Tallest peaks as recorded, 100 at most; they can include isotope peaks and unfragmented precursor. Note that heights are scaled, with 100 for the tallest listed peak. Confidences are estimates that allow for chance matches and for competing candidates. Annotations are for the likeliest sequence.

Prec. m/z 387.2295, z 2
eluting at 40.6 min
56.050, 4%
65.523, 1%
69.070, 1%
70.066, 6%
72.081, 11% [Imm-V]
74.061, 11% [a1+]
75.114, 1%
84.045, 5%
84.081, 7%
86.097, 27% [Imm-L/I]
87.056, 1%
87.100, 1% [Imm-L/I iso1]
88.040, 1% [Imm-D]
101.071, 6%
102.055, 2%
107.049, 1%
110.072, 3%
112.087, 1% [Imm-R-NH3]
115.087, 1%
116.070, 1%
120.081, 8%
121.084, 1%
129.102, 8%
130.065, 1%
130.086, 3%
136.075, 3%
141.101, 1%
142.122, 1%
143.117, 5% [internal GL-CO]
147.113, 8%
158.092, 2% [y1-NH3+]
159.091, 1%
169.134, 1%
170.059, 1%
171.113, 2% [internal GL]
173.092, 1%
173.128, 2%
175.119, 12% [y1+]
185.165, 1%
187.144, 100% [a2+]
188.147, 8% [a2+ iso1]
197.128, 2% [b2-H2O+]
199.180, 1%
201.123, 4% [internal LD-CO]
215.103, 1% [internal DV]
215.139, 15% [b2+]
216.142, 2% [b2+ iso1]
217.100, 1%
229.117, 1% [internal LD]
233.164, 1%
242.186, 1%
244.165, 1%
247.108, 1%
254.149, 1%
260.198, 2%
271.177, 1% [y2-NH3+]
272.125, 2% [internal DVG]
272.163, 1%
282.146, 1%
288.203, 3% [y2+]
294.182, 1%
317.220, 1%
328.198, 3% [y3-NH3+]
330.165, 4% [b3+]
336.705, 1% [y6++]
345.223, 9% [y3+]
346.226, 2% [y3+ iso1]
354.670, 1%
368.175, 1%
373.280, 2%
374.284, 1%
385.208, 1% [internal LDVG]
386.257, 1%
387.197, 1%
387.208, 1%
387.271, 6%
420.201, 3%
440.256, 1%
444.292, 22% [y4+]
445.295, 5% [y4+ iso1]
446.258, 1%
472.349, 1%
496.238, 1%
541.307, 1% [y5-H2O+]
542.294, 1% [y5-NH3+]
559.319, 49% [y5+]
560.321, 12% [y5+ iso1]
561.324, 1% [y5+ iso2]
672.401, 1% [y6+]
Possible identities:
  TLDVGLR: firm
Elemental formula: C33H60N10O11 | Theoretical neutral mass: 772.4443 Da | Explained intensity: 76% | Backbone bonds with an ion: 6 of 6 | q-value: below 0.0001

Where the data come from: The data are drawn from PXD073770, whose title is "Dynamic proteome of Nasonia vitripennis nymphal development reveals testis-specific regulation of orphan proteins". The sample comes from Nasonia vitripennis. Peptides were generated by digestion with trypsin. Instrument for these spectra: Q Exactive HF.